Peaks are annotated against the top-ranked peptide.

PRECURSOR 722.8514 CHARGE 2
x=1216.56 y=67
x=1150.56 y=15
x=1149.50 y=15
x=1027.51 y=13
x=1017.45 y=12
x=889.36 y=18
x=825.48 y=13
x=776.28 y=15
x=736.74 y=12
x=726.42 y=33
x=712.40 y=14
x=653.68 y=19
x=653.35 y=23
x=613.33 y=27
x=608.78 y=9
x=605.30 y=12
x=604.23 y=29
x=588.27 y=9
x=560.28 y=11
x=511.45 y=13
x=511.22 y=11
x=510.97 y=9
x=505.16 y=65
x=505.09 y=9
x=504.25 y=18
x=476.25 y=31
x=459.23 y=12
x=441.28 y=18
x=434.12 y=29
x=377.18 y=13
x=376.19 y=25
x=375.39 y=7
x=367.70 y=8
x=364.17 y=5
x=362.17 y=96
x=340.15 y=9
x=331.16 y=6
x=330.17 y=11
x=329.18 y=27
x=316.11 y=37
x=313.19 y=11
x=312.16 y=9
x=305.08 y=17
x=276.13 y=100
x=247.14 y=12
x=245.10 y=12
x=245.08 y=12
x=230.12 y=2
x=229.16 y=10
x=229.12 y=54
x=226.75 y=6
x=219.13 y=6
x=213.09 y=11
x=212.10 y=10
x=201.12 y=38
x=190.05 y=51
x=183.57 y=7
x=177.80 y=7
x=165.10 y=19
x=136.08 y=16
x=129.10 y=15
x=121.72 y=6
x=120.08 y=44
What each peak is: b1 (190.05), y2 (229.16), b2 (305.08), internal QAL (313.19), internal DEA (316.11), b3 (434.12), b4 (505.16), b5 (604.23), b11++ (608.78), b7 (776.28), b8 (889.36), b9 (1017.45), b11 (1216.56)
Sequences that fit: {"[Acetyl]-M[Oxidation]DEAVGDLKQALP": "99%"}
PTMs: acetylation on the N-terminus and oxidation on M1; Chemical formula: C61H101N15O23S; Share of listed intensity explained: 28%; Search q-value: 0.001; Organism: Homo sapiens; Precursor neutral mass: 1443.688 Da; Stretches of unproven order: G6-D7, Q10-A11, L12-P13

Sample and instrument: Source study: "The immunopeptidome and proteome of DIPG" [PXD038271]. The sample comes from Homo sapiens. The sample: strain: SU-DIPG35; material: cultured cells; health: diffuse intrinsic pontine glioma; medium: tumor stem medium; extract: HLA-A2 peptide pull-down (BB7.2); method: Q Exactive Plus, nanoLC-MS/MS DDA. No protease step here; the peptides were measured undigested.